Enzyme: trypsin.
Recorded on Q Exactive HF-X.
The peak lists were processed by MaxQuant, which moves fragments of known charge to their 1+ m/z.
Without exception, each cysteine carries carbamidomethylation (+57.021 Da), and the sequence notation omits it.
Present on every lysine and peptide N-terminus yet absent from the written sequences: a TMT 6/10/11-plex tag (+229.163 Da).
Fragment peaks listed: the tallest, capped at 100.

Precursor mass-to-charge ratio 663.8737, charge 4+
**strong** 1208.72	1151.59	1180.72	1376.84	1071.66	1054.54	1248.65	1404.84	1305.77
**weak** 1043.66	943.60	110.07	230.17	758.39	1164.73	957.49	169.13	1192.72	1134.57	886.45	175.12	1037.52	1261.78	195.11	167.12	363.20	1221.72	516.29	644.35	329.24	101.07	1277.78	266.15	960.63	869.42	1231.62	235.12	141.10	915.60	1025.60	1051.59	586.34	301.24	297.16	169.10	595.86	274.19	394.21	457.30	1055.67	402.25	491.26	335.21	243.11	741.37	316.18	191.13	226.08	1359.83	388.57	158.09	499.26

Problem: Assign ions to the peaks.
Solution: 175.12 is y1 +R, 274.19 is y2 +V, 402.25 is y3 +Q, 516.29 is y4 +N, 644.35 is y5 +Q, 758.39 is y6 +N, 886.45 is y7 +Q, 957.49 is y8 +A, 1054.54 is y9 +P, 1151.59 is y10 +P, 1248.65 is y11 +P, 329.24 is b1 +V, 457.30 is b2 +Q, 586.34 is b3 +E, 943.60 is b4 +K, 1071.66 is b5 +Q, 1208.72 is b6 +H, 1305.77 is b7 +P, 1404.84 is b8 +V, 158.09 is y1-NH3, 499.26 is y4-NH3, 741.37 is y6-NH3, 869.42 is y7-NH3, 1037.52 is y9-NH3, 1134.57 is y10-NH3, 1231.62 is y11-NH3, 595.86 is b6-H2O^2, 301.24 is a1, 915.60 is a4, 1043.66 is a5, 1180.72 is a6, 1277.78 is a7, 1376.84 is a8, 141.10 is int. PA-CO, 167.12 is int. PP-CO, 169.10 is int. PA, 195.11 is int. PP, 235.12 is int. HP, 243.11 is int. QN, 266.15 is int. PPA, 297.16 is int. PAQ, 363.20 is int. PPPA, 394.21 is int. PPAQ, 491.26 is int. PPPAQ, 101.07 is immonium Q, 110.07 is immonium H, 230.17 is tag ion

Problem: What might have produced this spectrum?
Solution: VQEKQHPVPPPAQNQNQVR
Reliability: 0.99

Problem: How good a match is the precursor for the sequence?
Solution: Compared with the calculated m/z (663.8738), the error amounts to -0.2 ppm.